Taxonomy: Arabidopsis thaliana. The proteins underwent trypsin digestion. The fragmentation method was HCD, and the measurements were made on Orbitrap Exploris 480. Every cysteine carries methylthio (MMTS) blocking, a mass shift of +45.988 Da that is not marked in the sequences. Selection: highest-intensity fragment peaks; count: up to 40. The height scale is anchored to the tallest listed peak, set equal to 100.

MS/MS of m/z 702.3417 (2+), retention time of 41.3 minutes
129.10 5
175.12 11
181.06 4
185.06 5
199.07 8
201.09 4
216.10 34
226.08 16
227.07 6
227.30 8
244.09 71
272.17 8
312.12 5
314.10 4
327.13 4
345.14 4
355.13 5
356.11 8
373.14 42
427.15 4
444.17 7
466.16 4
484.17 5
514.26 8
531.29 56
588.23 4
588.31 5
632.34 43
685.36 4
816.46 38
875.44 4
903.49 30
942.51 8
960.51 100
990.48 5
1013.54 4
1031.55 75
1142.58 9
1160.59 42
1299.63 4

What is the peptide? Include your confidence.
NEEAGSLATPTSAR (99%)

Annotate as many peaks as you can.
y1 175.12
internal EA 201.09
a2 216.10
b2-H2O 226.08
b2-NH3 227.07
b2 244.09
a3 345.14
b3-H2O 355.13
b3-NH3 356.11
b3 373.14
b4-NH3 427.15
b4 444.17
b5-NH3 484.17
y5-NH3 514.26
y5 531.29
b6 588.23
y6 632.34
y7-H2O 685.36
y8 816.46
y9 903.49
y10-H2O 942.51
y10 960.51
y11-H2O 1013.54
y11 1031.55
y12-H2O 1142.58
y12 1160.59

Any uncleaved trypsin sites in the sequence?
No.

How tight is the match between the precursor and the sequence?
Calc. m/z 702.3417, error 0.0 ppm.